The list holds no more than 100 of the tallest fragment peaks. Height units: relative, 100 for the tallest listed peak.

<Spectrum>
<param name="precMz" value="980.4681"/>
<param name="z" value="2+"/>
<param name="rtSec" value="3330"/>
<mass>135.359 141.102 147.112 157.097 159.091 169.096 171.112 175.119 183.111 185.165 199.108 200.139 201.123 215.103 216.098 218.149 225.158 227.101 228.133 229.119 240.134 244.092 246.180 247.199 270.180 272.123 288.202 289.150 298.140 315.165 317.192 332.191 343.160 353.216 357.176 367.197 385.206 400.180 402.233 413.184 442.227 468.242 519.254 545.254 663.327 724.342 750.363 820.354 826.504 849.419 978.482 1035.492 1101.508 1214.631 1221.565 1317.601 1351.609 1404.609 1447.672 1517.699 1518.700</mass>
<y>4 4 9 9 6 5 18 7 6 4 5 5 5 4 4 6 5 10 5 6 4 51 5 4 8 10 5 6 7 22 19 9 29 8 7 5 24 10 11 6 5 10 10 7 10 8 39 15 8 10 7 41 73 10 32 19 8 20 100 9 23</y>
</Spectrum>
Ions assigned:
- y13+, 1447.672
- int(DQ), 244.092
- y10+, 1035.492
- y7+, 750.363
- y11+, 1221.565
- int(VDQ), 343.160
- b4+, 385.206
- y3-NH3+, 315.165
- b2+, 171.112
- int(PE), 227.101
- y6+, 663.327
- int(GVDQ), 400.180
- int(GVD), 272.123
- y8+, 849.419
- y3+, 332.191
- int(GV), 157.097
- y1+, 147.112
- y13++, 724.342
- b3+, 270.180
- y9+, 978.482
- y5-NH3+, 545.254
- int(EV), 229.119
- imm. W, 159.091
- y2+, 218.149
- b4-H2O+, 367.197
- y2-H2O+, 200.139
- int(PE-CO), 199.108
- y2-NH3+, 201.123
- int(VD), 215.103
- int(DQ-CO), 216.098
Assignment: IGVDQPEWGEVSTTENAK - confident
Modifications: none; Error: -0.3 ppm; Share of listed intensity explained: 61%; Bond coverage: 13 of 17; Species: Phaeocystis antarctica; Residues whose order the peaks leave open: I1-G2, P6-E7, T13-E15

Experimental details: The sample was taken from Phaeocystis antarctica. Protease for the digest: trypsin. Run on Q Exactive.